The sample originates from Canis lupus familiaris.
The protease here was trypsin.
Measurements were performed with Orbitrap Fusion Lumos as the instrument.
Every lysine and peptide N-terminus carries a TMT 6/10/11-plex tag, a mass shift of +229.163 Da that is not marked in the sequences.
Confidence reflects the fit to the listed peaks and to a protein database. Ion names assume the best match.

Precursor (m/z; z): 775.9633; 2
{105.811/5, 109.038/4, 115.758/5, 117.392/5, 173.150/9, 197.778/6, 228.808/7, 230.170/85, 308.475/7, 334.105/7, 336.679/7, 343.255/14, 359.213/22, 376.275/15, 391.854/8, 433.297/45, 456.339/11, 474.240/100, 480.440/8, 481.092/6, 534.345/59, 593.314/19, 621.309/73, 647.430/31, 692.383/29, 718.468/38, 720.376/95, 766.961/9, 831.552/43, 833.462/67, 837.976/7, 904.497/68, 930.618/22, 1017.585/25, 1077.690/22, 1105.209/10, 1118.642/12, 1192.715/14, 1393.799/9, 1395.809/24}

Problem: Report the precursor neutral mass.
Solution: Neutral mass: 1549.912 Da; formula: (m/z − 1.00728) × 2.

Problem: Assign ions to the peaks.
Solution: 376.275 y1 +K, 433.297 y2 +G, 534.345 y3 +T, 647.430 y4 +I, 718.468 y5 +A, 831.552 y6 +L, 930.618 y7 +V, 1077.690 y8 +F, 1192.715 y9 +D, 359.213 b1 +E, 474.240 b2 +D, 621.309 b3 +F, 720.376 b4 +V, 833.462 b5 +L, 904.497 b6 +A, 1017.585 b7 +I, 593.314 a3, 692.383 a4, 766.961 p-H2O++, 230.170 intact tag

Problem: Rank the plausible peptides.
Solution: EDFVLAITGK
Confidence in the match: high

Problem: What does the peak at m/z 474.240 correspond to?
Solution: At m/z 474.240: b2, corresponding to the first 2 residues (ED), charge 1+.